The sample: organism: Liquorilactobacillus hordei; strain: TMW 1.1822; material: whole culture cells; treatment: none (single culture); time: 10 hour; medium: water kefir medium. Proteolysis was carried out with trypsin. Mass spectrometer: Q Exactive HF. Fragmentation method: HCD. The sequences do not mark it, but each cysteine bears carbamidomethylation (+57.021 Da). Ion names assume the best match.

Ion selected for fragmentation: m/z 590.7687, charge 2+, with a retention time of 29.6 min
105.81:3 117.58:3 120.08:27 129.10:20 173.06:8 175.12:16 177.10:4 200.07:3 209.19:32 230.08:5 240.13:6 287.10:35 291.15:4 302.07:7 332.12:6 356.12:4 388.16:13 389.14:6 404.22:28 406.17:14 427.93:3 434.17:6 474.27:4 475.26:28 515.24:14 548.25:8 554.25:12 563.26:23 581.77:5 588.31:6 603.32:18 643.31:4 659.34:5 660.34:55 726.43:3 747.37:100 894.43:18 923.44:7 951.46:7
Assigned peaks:
120.08	immonium F
173.06	b2
175.12	y1
230.08	b3
287.10	b4
404.22	y4
406.17	a5
434.17	b5
475.26	y5
581.77	p-H2O^2+
603.32	y6
643.31	y7-NH3
660.34	y7
747.37	y8
894.43	y9
951.46	y10
Possible identities:
1. DGGGFSGQAGATR [99%]
Monoisotopic mass: 1179.5269 Da | Share of listed intensity explained: 66% | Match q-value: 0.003 | Source protein: Small ribosomal subunit protein uS9 (rpsI, A0A3Q8CX02) | Position in protein: 68-80 | Taxon: Liquorilactobacillus hordei | Residues whose order the peaks leave open: D1-G2, G10-T12